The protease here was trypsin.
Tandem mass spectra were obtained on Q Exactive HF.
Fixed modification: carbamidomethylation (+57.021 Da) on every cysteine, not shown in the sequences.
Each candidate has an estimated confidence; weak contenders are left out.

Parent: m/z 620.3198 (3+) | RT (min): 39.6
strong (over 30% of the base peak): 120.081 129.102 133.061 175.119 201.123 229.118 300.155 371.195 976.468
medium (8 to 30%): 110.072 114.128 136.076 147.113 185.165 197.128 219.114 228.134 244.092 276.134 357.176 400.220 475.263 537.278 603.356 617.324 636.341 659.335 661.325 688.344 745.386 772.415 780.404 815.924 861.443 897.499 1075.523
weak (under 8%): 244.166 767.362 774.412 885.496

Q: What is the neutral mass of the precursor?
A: It comes to 1857.938 Da, via (m/z − 1.00728) × 3.

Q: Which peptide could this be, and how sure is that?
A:
1. DLAALGDKVN[Deamidated]SLGETAQR	0.99

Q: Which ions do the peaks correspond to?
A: [(175.12, "y1+"), (475.26, "y4+"), (661.33, "y6+"), (774.41, "y7+"), (861.44, "y8+"), (976.47, "y9+"), (688.34, "y13++"), (780.40, "y15++"), (815.92, "y16++"), (229.12, "b2+"), (300.16, "b3+"), (371.20, "b4+"), (201.12, "a2+"), (357.18, "int(ALGD)"), (400.22, "int(GDKV)")]

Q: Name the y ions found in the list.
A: y1, y4, y6, y7, y8, y9, y13, y15 and y16.

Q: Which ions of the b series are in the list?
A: b2, b3 and b4.

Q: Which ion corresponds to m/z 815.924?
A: Ion y16++ is the peak at m/z 815.924: the last 16 residues (AALGDKVNSLGETAQR), charge 2+.